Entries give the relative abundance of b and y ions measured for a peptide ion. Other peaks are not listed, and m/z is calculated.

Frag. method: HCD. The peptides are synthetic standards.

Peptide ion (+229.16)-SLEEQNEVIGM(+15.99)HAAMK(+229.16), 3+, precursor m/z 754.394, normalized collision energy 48
(317.202,49) b1 / (376.276,40) y1 / (430.286,57) b2
(559.329,100) b3 / (688.371,64) b4 / (816.430,46) b5
(930.473,30) b6 / (1059.516,34) b7 / (1158.584,7) b8
(1271.668,2) b9 / (1328.690,3) b10

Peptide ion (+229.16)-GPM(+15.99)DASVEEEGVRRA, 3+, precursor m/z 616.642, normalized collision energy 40
(246.156,13) y2 / (279.677,46) y5 2+ / (287.192,21) b1
(344.198,38) y6 2+ / (384.244,2) b2 / (402.257,3) y3
(408.720,36) y7 2+ / (473.241,3) y8 2+ / (522.775,10) y9 2+
(531.280,5) b3 / (558.347,9) y5 / (566.291,38) y10 2+
(601.810,100) y11 2+ / (646.307,22) b4 / (659.323,12) y12 2+
(687.390,5) y6 / (717.344,6) b5 / (804.376,13) b6
(816.432,9) y7 / (903.444,6) b7 / (945.475,5) y8
(1044.543,2) y9 / (1202.612,2) y11

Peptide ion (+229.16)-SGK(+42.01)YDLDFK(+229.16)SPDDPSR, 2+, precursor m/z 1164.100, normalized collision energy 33
(175.119,7) y1 / (317.202,3) b1 / (359.204,100) y3
(374.224,1) b2 / (474.231,15) y4 / (544.329,5) b3
(639.338,3) y9 2+ / (686.310,3) y6 / (707.393,2) b4
(753.393,3) y11 2+ / (773.342,3) y7 / (822.419,12) b5
(935.504,2) b6 / (985.001,3) b13 2+ / (1050.531,14) b7
(1277.669,6) y9 / (1505.780,2) y11 / (1554.857,1) b9
(1968.995,2) b13

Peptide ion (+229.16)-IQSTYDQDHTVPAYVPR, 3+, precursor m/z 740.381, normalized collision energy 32
(175.119,4) y1 / (272.172,10) y2 / (343.254,8) b1
(351.700,2) y6 2+ / (371.240,3) y3 / (471.313,7) b2
(520.288,5) y9 2+ / (534.303,3) y4 / (558.345,4) b3
(577.801,1) y10 2+ / (605.341,4) y5 / (641.831,2) y11 2+
(699.344,1) y12 2+ / (702.393,100) y6 / (709.841,25) b10 2+
(759.375,7) b11 2+ / (801.462,22) y7 / (822.456,6) b5
(843.420,2) b13 2+ / (902.509,22) y8 / (924.952,1) b14 2+
(937.483,16) b6 / (1039.568,4) y9 / (1065.541,3) b7
(1154.595,1) y10 / (1180.568,16) b8

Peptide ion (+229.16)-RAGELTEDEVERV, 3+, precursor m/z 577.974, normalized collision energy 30
(274.187,5) y2 / (322.190,9) b4 2+ / (378.732,3) b5 2+
(403.230,3) y3 / (429.256,3) b6 2+ / (493.777,8) b7 2+
(502.298,6) y4 / (545.275,100) y9 2+ / (551.291,25) b8 2+
(615.812,15) b9 2+ / (631.341,11) y5 / (665.346,7) b10 2+
(729.867,12) b11 2+ / (746.368,9) y6 / (875.411,4) y7
(976.458,5) y8 / (1089.542,2) y9

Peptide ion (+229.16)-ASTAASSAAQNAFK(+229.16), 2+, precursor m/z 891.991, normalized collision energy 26
(301.207,51) b1 / (376.276,100) y1 / (388.239,32) b2
(489.287,38) b3 / (523.344,57) y2 / (560.324,59) b4
(594.381,31) y3 / (631.361,73) b5 / (708.424,41) y4
(718.393,40) b6 / (741.891,4) y13 2+ / (805.425,30) b7
(836.483,38) y5 / (876.462,51) b8 / (907.520,50) y6
(947.500,34) b9 / (978.557,25) y7 / (1065.589,31) y8
(1075.558,20) b10 / (1152.621,35) y9 / (1189.601,16) b11
(1223.658,25) y10 / (1260.638,20) b12 / (1294.695,15) y11
(1407.707,17) b13 / (1482.775,9) y13

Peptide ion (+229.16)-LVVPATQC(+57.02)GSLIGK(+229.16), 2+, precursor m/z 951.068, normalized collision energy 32
(343.254,32) b1 / (376.276,14) y1 / (433.297,28) y2
(442.323,72) b2 / (541.391,100) b3 / (546.381,11) y3
(638.444,1) b4 / (659.465,5) y4 / (680.876,12) y11 2+
(709.481,6) b5 / (730.411,3) y12 2+ / (746.497,4) y5
(803.519,8) y6 / (810.529,4) b6 / (938.587,4) b7
(963.549,10) y7 / (1091.608,5) y8 / (1098.618,2) b8
(1192.656,7) y9 / (1242.671,2) b10 / (1263.693,4) y10
(1355.755,4) b11 / (1360.746,74) y11 / (1459.814,13) y12
(1468.839,5) b12 / (1525.861,2) b13 / (1558.882,8) y13

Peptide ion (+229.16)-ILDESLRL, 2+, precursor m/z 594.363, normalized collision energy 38
(132.102,10) y1 / (288.203,11) y2 / (343.254,57) b1
(401.287,4) y3 / (456.338,22) b2 / (488.319,33) y4
(528.816,28) b7 2+ / (571.365,100) b3 / (617.362,87) y5
(700.408,47) b4 / (732.389,24) y6 / (787.440,59) b5
(845.473,43) y7 / (900.524,20) b6